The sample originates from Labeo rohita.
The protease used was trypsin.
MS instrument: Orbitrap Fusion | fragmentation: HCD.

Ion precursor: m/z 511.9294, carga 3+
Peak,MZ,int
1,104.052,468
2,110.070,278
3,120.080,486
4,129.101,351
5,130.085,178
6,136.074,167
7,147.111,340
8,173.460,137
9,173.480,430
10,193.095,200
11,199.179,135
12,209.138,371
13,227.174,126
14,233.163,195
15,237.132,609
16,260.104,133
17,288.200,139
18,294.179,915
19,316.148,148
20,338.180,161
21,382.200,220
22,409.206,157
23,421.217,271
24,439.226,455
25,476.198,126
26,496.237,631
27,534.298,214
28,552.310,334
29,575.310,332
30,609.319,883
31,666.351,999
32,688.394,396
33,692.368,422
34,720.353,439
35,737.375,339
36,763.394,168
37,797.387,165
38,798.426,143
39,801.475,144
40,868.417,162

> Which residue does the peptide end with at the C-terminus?
K, that is, lysine.

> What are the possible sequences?
1. HVTTLNMQLSDFK - 99%

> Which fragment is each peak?
imm(M) 104.05
imm(H) 110.07
imm(F) 120.08
y1-H2O 129.10
y1-NH3 130.09
y1 147.11
a2 209.14
b2 237.13
int(MQ) 260.10
y2 294.18
int(LSD) 316.15
b3 338.18
y3 409.21
b4-H2O 421.22
b4 439.23
y4 496.24
b5-H2O 534.30
b5 552.31
y5 609.32
b6 666.35
y6-NH3 720.35
y6 737.38
b7 797.39
y7 868.42